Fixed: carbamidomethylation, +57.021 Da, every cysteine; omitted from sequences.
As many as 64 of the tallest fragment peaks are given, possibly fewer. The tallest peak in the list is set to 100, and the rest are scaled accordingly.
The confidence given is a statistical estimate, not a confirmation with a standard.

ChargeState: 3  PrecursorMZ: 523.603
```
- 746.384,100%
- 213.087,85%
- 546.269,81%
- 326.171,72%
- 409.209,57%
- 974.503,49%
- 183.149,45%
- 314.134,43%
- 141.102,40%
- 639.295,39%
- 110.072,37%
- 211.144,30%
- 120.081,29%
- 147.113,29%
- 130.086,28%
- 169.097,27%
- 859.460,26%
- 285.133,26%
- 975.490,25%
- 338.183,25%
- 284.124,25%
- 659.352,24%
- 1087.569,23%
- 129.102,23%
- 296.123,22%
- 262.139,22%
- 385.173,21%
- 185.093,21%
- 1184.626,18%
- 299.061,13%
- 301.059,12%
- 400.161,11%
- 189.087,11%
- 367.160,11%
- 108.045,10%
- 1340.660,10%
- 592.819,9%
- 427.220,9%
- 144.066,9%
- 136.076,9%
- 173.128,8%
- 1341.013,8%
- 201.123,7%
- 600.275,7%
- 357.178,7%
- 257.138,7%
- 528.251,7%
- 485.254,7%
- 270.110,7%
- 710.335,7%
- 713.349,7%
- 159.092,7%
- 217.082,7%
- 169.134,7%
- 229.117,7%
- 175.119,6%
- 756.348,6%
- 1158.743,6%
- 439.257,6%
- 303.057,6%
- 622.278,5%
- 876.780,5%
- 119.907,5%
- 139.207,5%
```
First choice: APDTPLDISIHFDK
Conf.: very high, 99%
Formula: C71H109N17O23
Monoisotopic mass: 1567.7882 Da
Intensity explained: 87%
Protein match: Argininosuccinate synthase (BJF96_g8571, A0A2J8D106)
Order taken from the database: A1-P2
Peaks accounted for: immonium H = 110.072 | immonium F = 120.081 | y1-H2O = 129.102 | y1-NH3 = 130.086 | a2 = 141.102 | y1 = 147.113 | b2 = 169.097 | internal IS-CO = 173.128 | internal PL-CO = 183.149 | internal PD-CO = 185.093 | internal DT-CO = 189.087 | internal IS = 201.123 | internal PL = 211.144 | internal PD = 213.087 | internal DT = 217.082 | internal LD = 229.117 | internal HF-CO = 257.138 | y2 = 262.139 | b3 = 284.124 | internal HF = 285.133 | internal PDT-H2O = 296.123 | internal PDT = 314.134 | internal PLD = 326.171 | internal SIH = 338.183 | a4 = 357.178 | b4-H2O = 367.160 | b4 = 385.173 | internal HFD = 400.161 | y3 = 409.209 | internal DTPL = 427.220 | internal PLDI = 439.257 | internal SIHF = 485.254 | y4-H2O = 528.251 | y4 = 546.269 | y10²⁺ = 592.819 | internal PDTPLD = 639.295 | y5 = 659.352 | b7 = 710.335 | y6 = 746.384 | y7 = 859.460 | y8 = 974.503 | y9 = 1087.569 | y10 = 1184.626

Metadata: The sample comes from Verticillium dahliae JR2. Sample details: strain: JR2; material: mycelium; medium: potato dextrose medium; time: 72 h growth; extract: GFP-Trap affinity pull-down. Digestion was done with trypsin. Acquisition was done on Q Exactive HF. The peak lists were processed by MaxQuant, which moves fragments of known charge to their 1+ m/z.